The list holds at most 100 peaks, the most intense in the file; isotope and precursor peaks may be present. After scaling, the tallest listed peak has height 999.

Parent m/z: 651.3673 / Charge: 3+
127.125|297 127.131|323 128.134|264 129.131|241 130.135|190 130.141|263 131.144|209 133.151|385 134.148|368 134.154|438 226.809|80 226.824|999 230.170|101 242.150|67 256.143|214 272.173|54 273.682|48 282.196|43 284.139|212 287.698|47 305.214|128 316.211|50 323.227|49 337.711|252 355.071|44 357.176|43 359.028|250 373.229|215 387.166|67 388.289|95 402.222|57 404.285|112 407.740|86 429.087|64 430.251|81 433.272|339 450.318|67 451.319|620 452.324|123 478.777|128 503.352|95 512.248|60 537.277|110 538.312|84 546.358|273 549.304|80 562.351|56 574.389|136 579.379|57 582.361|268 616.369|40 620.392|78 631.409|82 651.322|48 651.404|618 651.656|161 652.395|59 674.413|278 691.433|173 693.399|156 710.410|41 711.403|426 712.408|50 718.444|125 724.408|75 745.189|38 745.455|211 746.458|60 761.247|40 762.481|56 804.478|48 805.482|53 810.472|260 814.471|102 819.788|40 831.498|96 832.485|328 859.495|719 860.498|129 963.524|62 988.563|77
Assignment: (+304.21)-QLQANPWVEMK(+304.21) 0.99
Mods: a TMTpro tag on the N-terminus and a TMTpro tag on K11
Share of listed intensity explained: 51%
Cleavages seen: 9 of 10
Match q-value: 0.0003
From protein: Small ribosomal subunit protein bS1 (rpsA, Q6MP05)
Residues: 381-391
Observed mass: 1951.080 Da
Fragment matches:
859.495 b5
451.319 y1
134.154 reporter ion
711.403 y3
133.151 reporter ion
134.148 reporter ion
433.272 b1
127.131 reporter ion
127.125 reporter ion
674.413 b3
546.358 b2
582.361 y2
128.134 reporter ion
130.141 reporter ion
810.472 y4
129.131 reporter ion
745.455 b4
131.144 reporter ion
130.135 reporter ion
860.498 b5 isotope
305.214 whole tag
452.324 y1 isotope
831.498 a5
746.458 b4 isotope
512.248 internal-PWVE
712.408 y3 isotope

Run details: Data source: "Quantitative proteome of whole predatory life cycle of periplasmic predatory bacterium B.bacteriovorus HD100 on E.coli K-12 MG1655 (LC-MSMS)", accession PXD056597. Organism of origin: Bdellovibrio bacteriovorus HD100. Recorded for this sample: strain: HD100 and K-12 MG1655; material: cell pellet; genotype: wild type; medium: Ca/HEPES buffer. Cleavage enzyme: trypsin. Which instrument? Orbitrap Fusion Lumos.